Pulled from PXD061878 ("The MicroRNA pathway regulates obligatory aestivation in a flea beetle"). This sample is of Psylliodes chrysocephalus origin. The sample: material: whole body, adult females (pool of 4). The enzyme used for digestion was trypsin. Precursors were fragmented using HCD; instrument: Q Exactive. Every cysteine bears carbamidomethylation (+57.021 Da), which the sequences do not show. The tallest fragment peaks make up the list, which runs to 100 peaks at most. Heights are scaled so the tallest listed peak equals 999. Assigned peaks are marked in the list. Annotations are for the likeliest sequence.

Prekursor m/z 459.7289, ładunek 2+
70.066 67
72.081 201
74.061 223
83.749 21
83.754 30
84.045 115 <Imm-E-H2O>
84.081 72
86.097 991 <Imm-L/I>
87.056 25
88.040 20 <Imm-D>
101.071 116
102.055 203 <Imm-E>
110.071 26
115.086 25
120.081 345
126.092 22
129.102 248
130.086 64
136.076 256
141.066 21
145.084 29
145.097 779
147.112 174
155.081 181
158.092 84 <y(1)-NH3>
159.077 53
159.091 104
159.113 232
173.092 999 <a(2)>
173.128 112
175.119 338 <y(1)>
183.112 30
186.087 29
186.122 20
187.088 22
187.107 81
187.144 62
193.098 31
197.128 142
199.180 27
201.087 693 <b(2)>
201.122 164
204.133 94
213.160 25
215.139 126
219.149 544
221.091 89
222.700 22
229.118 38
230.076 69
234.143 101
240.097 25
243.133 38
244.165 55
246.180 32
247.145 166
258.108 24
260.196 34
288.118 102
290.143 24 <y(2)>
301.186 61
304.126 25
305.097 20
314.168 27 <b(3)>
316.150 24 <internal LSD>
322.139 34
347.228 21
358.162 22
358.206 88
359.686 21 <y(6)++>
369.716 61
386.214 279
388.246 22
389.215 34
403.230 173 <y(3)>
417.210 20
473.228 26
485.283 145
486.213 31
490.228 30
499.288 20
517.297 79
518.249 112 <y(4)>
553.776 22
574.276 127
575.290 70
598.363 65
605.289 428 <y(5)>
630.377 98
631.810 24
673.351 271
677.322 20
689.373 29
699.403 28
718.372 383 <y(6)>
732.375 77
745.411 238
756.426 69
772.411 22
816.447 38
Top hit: AELSDLDR (70%) / AELSDIDR (30%)
I/L variants: identical fragment masses.
Measured neutral mass: 917.443 Da